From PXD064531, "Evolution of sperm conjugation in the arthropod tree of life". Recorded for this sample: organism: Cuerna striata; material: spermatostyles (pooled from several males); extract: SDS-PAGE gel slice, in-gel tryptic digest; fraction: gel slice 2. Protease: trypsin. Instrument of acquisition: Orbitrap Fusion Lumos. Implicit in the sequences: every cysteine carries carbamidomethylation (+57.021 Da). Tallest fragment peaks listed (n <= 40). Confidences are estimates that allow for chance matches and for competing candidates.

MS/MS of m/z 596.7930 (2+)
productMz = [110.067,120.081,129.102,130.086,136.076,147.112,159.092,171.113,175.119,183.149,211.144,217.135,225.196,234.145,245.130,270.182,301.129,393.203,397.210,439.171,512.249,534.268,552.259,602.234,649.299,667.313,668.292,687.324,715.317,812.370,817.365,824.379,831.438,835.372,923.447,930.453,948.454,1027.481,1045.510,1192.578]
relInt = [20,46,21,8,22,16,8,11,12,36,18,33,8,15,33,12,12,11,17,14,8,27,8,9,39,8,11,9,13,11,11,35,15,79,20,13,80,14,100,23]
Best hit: FPLWDHYSK
Confidence: firm
Elemental formula: C59H77N13O14 | Bonds covered: 8 of 8 | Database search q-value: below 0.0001 | Protein: Cytosol aminopeptidase (g.16878, A0A1B6FFC7) | Residues the ladder does not order: none
Peak assignments: F immonium = 120.081, y1-H2O = 129.102, y1-NH3 = 130.086, Y immonium = 136.076, y1 = 147.112, W immonium = 159.092, internal-PL-CO = 183.149, internal-PL = 211.144, a2 = 217.135, y2 = 234.145, b2 = 245.130, internal-HY = 301.129, y3 = 397.210, internal-WDH = 439.171, internal-PLWD = 512.249, y4 = 534.268, internal-LWDH = 552.259, internal-WDHY = 602.234, y5 = 649.299, internal-PLWDHY = 812.370, y6-H2O = 817.365, y6 = 835.372, y7-H2O = 930.453, y7 = 948.454, y8-H2O = 1027.481, y8 = 1045.510, prec = 1192.578
Probable second peptide in the scan: GLVVGVYDQDK (2+), giving b2 = 171.113, b3 = 270.182, y5 = 668.292, y7 = 824.379, y8 = 923.447